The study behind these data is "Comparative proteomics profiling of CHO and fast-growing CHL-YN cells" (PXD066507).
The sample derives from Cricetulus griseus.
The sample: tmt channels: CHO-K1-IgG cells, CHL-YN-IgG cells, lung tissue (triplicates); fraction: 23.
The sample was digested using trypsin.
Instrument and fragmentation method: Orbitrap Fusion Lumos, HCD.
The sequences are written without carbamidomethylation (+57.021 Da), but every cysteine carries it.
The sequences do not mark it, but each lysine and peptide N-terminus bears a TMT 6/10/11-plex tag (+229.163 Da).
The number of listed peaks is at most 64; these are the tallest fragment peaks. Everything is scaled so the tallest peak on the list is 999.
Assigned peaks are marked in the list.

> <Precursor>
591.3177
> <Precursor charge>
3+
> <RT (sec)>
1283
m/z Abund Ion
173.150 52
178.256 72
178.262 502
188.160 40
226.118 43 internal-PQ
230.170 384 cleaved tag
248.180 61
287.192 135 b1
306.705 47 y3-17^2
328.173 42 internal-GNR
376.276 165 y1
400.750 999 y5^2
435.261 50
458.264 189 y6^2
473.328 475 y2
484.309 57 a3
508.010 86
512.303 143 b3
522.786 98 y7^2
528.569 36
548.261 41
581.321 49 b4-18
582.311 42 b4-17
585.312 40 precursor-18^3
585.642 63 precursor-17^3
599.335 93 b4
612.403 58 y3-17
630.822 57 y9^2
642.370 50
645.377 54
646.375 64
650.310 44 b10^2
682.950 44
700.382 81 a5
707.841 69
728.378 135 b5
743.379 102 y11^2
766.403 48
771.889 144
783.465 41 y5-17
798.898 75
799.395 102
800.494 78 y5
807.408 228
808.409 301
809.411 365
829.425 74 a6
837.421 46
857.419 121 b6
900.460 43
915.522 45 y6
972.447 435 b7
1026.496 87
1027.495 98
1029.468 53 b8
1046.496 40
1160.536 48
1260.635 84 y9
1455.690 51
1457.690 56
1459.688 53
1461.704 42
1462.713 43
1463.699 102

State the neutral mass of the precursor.
By the relation M = (m/z − 1.00728) × 3, M is 1770.931 Da.

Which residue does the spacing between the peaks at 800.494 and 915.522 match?
gap=115.028; residue=aspartate (D); residue mass=115.027

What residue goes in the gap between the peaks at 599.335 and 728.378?
The residue mass of glutamate (E) is 129.043, which matches the gap of 129.043.

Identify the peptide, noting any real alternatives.
GPQSEEDGNRPK [firm]

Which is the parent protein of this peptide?
Corrinoid adenosyltransferase MMAB (Mmab, A0A9J7FZ58), residues 30 to 41.